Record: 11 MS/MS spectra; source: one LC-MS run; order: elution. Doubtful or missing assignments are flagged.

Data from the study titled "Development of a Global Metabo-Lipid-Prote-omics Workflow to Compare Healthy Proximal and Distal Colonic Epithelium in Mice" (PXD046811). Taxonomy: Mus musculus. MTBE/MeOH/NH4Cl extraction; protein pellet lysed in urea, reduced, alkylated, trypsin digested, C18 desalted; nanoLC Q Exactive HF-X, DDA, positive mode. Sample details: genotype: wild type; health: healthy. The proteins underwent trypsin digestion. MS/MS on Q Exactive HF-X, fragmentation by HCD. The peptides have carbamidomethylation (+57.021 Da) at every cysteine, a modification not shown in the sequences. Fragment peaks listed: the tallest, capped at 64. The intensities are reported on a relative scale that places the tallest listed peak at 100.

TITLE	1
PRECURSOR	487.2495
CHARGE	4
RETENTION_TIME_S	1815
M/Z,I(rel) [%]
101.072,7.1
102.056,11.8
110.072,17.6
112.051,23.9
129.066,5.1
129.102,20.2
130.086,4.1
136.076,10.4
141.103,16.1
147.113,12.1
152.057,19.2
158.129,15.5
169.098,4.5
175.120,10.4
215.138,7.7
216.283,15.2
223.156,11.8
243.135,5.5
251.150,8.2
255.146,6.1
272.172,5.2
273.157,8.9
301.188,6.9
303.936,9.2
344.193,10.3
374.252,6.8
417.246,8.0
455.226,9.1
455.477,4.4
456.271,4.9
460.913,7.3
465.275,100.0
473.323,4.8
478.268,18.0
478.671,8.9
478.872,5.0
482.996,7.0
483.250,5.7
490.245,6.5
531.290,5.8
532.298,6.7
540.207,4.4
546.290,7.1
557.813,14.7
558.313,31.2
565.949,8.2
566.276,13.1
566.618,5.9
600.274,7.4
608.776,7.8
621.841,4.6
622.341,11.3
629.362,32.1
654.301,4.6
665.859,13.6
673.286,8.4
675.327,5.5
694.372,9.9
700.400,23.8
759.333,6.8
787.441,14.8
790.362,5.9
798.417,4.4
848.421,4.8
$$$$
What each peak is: -
Proposed peptide: no reliable match

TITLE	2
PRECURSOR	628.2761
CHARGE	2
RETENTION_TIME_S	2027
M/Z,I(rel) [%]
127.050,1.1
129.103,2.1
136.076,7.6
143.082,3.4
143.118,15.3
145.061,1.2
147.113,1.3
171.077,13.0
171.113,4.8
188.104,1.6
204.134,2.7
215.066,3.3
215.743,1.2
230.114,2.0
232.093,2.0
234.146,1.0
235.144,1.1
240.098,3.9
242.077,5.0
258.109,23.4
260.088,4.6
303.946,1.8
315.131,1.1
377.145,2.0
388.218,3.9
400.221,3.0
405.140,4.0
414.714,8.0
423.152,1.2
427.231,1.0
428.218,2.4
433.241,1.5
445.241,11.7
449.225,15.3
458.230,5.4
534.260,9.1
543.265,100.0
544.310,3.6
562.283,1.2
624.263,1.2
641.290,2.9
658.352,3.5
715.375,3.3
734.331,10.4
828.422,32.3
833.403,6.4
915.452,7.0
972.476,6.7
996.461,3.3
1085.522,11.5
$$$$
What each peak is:
m/z 147.113: y1
m/z 234.146: y2
m/z 534.260: y6
m/z 129.103: y1-H2O
m/z 136.076: immonium Y
Proposed peptide: NDDTYLGEGGSK, 50%

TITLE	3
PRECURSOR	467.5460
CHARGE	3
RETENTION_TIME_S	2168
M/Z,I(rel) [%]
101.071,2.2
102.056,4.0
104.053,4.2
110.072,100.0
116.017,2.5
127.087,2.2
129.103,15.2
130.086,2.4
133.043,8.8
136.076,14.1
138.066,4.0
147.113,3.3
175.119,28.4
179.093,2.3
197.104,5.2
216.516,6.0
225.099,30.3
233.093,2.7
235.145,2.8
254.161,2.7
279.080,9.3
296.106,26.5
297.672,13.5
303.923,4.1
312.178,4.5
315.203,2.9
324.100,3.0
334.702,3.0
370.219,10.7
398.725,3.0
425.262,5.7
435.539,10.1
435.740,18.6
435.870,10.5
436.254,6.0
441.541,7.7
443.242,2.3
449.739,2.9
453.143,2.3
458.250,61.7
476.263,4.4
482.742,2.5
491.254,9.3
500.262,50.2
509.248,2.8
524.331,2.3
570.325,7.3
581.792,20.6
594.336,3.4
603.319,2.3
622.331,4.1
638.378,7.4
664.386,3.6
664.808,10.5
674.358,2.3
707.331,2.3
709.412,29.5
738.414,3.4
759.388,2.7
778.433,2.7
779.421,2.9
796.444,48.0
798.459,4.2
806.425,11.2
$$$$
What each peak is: -
Proposed peptide: no confident match

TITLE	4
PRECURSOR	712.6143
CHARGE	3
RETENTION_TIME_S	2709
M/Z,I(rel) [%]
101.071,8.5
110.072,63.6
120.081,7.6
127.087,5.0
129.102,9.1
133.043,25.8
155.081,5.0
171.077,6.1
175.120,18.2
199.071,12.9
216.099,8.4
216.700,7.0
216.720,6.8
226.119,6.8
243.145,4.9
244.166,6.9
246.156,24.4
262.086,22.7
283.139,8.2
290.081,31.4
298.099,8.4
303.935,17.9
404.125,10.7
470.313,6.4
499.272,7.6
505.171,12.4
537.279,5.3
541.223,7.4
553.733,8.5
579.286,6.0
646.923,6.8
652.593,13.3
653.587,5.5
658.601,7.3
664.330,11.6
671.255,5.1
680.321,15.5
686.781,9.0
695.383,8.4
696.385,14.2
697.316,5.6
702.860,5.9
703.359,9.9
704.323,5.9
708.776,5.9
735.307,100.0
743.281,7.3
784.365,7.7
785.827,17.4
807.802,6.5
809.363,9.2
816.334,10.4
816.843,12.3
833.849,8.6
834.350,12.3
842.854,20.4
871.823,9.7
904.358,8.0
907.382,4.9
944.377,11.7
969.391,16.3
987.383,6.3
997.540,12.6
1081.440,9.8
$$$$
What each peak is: -
Proposed peptide: unknown

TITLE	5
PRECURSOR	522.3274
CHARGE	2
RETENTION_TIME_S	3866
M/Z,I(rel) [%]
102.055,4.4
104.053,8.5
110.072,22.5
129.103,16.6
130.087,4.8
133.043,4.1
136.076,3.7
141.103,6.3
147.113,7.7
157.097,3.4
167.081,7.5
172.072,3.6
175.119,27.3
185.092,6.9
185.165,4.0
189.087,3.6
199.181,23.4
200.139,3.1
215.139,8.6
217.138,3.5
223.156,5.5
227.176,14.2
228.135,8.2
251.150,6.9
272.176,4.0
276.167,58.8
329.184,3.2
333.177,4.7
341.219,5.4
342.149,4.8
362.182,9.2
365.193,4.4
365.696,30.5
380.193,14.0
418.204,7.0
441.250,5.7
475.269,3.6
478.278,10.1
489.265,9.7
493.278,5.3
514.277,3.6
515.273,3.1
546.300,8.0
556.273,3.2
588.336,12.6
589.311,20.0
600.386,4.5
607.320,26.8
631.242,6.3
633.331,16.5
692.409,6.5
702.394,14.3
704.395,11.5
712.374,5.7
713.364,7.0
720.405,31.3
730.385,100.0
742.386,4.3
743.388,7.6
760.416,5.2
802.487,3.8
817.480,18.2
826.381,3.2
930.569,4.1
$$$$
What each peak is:
m/z 147.113: y1
m/z 704.395: y6
m/z 817.480: y7
m/z 930.569: y8
m/z 227.176: b2
m/z 129.103: y1-H2O
m/z 130.087: y1-NH3
m/z 199.181: a2
Proposed peptide: ILLTNIQTK, 75%
Likely co-fragmented peptide: ELHINLIPSKQDR, charge 3, m/z 521.63; its peaks: y1 175.119, b3 380.193, y3 418.204, b4 493.278, y4 546.300, b5 607.320, y5 633.331, b6 720.405, y6 730.385

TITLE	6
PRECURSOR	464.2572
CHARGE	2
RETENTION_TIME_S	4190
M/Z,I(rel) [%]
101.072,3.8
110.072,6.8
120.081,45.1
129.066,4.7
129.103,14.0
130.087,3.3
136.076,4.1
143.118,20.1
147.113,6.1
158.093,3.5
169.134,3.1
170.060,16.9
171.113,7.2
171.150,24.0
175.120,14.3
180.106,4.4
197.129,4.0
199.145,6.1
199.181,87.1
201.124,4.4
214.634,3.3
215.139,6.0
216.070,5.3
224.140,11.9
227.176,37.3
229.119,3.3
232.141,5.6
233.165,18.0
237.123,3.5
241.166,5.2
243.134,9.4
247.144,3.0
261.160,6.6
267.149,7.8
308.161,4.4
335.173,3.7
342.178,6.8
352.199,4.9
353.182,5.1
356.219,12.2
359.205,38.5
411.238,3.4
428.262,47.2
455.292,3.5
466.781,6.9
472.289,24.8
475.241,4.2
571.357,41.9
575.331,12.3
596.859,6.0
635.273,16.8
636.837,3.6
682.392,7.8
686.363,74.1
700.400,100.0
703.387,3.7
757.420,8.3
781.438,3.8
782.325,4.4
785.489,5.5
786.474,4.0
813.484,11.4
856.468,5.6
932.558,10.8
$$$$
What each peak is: -
Proposed peptide: no confident match
A peptide near this m/z would explain some peaks: LLEVIPSR, charge 2, m/z 463.79; its peaks: y1 175.120, b2 227.176, b3 356.219, y3 359.205, y4 472.289, y5 571.357, y6 700.400, y7 813.484

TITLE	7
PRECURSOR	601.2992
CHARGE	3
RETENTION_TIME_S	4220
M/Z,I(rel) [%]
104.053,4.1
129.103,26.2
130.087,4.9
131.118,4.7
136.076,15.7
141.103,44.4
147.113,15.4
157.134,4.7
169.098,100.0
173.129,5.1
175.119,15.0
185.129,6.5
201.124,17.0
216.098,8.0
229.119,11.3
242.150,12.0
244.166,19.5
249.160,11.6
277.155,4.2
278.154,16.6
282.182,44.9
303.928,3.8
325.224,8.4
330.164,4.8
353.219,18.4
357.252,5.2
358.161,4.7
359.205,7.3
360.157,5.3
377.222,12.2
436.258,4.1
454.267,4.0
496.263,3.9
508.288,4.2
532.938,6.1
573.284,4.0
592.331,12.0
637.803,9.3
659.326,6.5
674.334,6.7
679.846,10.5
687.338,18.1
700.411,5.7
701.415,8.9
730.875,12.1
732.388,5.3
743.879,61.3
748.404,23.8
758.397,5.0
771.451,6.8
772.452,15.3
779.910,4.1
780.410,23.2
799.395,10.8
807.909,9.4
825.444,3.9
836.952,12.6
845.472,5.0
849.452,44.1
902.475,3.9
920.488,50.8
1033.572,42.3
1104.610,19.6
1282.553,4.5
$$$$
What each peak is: -
Proposed peptide: unidentified

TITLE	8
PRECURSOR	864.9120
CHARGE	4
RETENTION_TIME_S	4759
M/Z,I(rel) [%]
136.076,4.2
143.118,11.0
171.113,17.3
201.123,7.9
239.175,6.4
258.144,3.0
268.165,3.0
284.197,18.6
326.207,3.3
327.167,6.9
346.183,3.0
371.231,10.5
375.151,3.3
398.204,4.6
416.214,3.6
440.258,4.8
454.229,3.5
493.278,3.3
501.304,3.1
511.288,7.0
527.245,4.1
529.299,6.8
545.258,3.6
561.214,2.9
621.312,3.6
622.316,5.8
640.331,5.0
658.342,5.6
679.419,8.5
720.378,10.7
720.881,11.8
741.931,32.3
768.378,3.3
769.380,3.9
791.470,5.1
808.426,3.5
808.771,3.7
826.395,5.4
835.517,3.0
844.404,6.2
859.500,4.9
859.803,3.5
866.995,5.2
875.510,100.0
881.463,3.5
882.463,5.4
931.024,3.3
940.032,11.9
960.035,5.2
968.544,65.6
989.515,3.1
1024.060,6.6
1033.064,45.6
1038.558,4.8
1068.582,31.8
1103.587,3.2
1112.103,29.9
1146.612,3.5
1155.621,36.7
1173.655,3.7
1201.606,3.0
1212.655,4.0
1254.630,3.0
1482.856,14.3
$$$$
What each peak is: -
Proposed peptide: no peptide assigned
A peptide near this m/z would explain some peaks: GLLSSAEGEPAVPVLSNHRPPQPLK, charge 3, m/z 865.14; its peaks: b2 171.113, b3 284.197, b4 371.231, b6 529.299, b7 658.342, y6 679.419, y7 835.517, b9 844.404, y10 1173.655, y13 1482.856

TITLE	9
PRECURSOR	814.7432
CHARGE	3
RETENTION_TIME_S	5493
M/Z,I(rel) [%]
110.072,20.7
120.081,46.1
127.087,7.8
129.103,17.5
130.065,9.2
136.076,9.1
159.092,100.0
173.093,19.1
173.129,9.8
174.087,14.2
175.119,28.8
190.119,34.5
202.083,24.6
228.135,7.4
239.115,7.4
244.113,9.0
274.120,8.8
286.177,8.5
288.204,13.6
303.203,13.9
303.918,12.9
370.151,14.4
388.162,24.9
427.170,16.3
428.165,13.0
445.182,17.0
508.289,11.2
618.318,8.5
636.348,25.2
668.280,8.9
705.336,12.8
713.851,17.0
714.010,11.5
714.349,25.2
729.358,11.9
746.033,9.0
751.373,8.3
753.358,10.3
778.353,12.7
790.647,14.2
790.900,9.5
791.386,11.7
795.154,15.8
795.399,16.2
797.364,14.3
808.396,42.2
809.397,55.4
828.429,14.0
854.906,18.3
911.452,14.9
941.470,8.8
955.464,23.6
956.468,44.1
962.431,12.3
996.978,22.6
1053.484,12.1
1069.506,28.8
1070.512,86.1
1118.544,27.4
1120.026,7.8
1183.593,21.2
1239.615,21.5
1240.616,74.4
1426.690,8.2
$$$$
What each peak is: -
Proposed peptide: no reliable match
A peptide near this m/z would explain some peaks: NSWGLNFGDQGYIR, charge 2, m/z 813.88; its peaks: y1 175.119, b2 202.083, y2 288.204, b3 388.162, b4 445.182, y4 508.289, y5 636.348, y6 751.373, y7 808.396, y8 955.464, y9 1069.506, y11 1239.615

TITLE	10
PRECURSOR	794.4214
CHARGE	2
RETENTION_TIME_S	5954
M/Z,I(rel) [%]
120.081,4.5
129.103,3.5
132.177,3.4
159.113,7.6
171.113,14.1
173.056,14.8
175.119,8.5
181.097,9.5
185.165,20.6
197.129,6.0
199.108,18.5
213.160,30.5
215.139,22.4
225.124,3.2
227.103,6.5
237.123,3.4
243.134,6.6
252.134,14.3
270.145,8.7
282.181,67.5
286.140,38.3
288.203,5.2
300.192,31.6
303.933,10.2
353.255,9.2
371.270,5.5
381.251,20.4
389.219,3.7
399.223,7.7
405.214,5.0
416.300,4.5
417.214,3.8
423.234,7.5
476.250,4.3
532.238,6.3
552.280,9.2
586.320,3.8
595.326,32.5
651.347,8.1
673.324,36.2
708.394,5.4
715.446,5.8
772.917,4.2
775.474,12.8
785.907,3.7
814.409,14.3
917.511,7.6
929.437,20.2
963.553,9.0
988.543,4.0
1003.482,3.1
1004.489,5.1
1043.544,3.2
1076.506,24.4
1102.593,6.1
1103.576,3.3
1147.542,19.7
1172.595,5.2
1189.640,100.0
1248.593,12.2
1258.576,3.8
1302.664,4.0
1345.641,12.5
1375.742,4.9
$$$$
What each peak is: -
Proposed peptide: unknown
A peptide near this m/z would explain some peaks: ELPTAFDYVEFTR, charge 2, m/z 794.39; its peaks: y1 175.119, b2 243.134, y3 423.234, y4 552.280, y5 651.347, y6 814.409, y7 929.437, y8 1076.506, y9 1147.542, y10 1248.593, y11 1345.641

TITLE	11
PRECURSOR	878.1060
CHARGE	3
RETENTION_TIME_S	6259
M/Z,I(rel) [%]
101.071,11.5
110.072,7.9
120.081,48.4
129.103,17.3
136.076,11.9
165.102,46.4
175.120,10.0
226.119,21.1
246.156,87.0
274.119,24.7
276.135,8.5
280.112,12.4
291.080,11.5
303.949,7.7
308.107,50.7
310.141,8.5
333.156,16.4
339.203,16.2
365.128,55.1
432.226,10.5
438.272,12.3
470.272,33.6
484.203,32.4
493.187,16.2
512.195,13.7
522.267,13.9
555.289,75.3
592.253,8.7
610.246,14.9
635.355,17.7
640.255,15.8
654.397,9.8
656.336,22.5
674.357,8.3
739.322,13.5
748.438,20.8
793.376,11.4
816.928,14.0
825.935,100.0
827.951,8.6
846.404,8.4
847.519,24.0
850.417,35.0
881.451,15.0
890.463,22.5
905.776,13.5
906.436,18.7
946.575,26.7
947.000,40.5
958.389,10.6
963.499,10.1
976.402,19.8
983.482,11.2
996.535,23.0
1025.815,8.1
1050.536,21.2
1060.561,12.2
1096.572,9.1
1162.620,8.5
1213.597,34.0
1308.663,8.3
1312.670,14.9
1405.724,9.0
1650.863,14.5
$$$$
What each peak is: -
Proposed peptide: none found